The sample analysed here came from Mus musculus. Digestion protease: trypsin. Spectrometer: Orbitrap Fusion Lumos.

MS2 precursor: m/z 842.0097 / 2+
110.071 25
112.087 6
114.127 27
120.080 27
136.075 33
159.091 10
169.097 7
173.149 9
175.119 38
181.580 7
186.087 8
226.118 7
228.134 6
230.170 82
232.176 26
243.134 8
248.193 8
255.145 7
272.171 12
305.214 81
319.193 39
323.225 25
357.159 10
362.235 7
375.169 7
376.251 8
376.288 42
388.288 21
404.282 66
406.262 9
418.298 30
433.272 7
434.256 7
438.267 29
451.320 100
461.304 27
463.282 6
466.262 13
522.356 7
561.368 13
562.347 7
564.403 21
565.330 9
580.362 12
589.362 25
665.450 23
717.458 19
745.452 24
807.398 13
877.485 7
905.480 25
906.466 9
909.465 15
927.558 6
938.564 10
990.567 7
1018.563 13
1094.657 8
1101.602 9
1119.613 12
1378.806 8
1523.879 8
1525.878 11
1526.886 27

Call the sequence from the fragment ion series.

The neutral mass calculated from the precursor m/z 842.0097 and charge 2+ is 1682.005 Da.

Starting from water plus a proton (19.018), the y series reads from the C-terminus:
y1 451.320: +432.302 = K(+304.21)
y2 564.403: +113.083 = L/I
y3 665.450: +101.047 = T
y5 938.564: +273.114 = a gap, perhaps C(+57.02) + L/I, or S + W
y? 1094.657: +156.093 = a gap, perhaps R, or G + V
From the last y ion up to MH+: 588.36 = a gap, perhaps Q + R, after taking off the terminal +304.21

b ladder (N-terminus first), start = proton (1.007):
b1 404.282: +403.275 = V with the terminal +304.21
b2 461.304: +57.022 = G
b3 589.362: +128.058 = Q
b? 745.452: +156.090 = a gap, perhaps R, or G + V
b? 905.480: +160.028 = C(+57.02)
b? 1018.563: +113.083 = L/I
b? 1119.613: +101.050 = T
From the end of the b ladder to the whole peptide (MH+, less water): 545.39 = a gap, perhaps K(+304.21) + L/I

Putting the steps together: (+304.21)-VGQ<156.090>C(+57.02)LTLK(+304.21). This is not a full sequence. Each L may be isoleucine.

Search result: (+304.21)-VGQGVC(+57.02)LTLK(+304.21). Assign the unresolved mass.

GV accounts for the 156.090 gap (calc. 156.090).
Calculated mass 1682.005 Da; observed 1682.005 Da.

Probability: 0.99
Ions assigned: tag ion at 305.214, internal C(+57.02)LT-H2O at 357.159, internal C(+57.02)LT at 375.169, a1 at 376.288, b1 at 404.282, y1 at 451.320, b2 at 461.304, a3 at 561.368, y2 at 564.403, b3 at 589.362, y3 at 665.450, a5 at 717.458, b5 at 745.452, a6 at 877.485, b6 at 905.480, y5 at 938.564, a7 at 990.567, b7 at 1018.563, y7 at 1094.657, b8-H2O at 1101.602, b8 at 1119.613